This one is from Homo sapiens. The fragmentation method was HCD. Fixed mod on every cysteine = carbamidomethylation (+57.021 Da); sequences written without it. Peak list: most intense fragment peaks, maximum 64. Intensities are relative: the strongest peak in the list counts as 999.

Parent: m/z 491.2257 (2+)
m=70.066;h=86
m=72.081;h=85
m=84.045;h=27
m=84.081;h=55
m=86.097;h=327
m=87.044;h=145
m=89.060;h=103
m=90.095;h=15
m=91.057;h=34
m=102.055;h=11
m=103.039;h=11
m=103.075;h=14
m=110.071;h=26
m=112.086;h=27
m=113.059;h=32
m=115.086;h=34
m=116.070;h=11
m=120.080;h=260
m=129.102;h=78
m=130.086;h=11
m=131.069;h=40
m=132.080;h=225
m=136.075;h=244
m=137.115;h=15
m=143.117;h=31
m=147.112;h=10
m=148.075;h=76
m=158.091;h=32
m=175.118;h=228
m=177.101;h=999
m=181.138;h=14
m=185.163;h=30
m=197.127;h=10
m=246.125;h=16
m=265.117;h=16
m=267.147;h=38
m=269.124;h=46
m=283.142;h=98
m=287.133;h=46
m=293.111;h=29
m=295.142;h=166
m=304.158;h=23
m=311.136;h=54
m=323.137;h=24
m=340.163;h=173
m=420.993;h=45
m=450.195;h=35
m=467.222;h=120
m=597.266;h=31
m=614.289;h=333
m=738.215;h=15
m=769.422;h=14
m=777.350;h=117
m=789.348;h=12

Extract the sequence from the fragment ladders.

The uncharged mass of the precursor at m/z 491.2257 (2+) is 980.437 Da.

y series, reading in from the C-terminus, initial value water plus a proton (19.018):
y1 175.118: +156.100 = R
y2 304.158: +129.040 = E
y3 467.222: +163.064 = Y
y4 614.289: +147.067 = F
y5 777.350: +163.061 = Y
MH+ - last y ion: 204.09 = perhaps F + G (order unknown)

That gives <gap 204.09>YFYER; these steps do not settle the rest.

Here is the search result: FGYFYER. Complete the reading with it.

204.09 = FG (calculated 204.090)
The peptide's calculated mass is 980.439 Da.

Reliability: confident, 99%
Identified fragments: imm(E-18) (84.05); imm(E) (102.06); imm(R-17) (112.09); imm(F) (120.08); imm(Y) (136.08); y1-17 (158.09); y1 (175.12); a2 (177.10); internal-YE-28 (265.12); internal-YF-28 (283.14); y2-17 (287.13); internal-YE (293.11); y2 (304.16); internal-YF (311.14); a3 (340.16); y3-17 (450.20); y3 (467.22); y4-17 (597.27); y4 (614.29); y5 (777.35)